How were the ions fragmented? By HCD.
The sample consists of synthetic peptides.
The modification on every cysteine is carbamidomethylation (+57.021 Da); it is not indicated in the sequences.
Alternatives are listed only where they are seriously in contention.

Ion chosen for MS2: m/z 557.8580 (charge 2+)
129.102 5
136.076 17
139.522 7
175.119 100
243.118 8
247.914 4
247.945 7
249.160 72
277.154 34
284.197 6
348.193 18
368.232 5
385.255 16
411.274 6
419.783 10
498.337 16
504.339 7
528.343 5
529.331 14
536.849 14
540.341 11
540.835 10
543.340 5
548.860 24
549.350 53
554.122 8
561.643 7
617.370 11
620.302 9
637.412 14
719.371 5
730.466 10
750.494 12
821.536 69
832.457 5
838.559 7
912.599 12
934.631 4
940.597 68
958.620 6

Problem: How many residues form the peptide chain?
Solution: It contains 9 residues.

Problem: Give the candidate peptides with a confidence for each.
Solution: YIAIRIPLR
Conf.: 98%

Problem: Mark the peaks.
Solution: 136.076 Y immonium | 175.119 y1 | 249.160 a2 | 277.154 b2 | 348.193 b3 | 368.232 y3-NH3 | 385.255 y3 | 411.274 y7-NH3^2+ | 419.783 y7^2+ | 498.337 y4 | 548.860 prec-H2O^2+ | 549.350 prec-NH3^2+ | 617.370 b5 | 637.412 y5-NH3 | 730.466 b6 | 750.494 y6-NH3 | 821.536 y7-NH3 | 838.559 y7 | 912.599 a8 | 934.631 y8-NH3 | 940.597 b8

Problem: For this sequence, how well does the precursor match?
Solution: Expected m/z 557.8584; deviation -0.7 ppm.

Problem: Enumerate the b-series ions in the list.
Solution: b2, b3, b5, b6 and b8.

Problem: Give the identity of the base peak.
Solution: At m/z 175.119 the ion is y1, which denotes the last residue (R), charge 1+.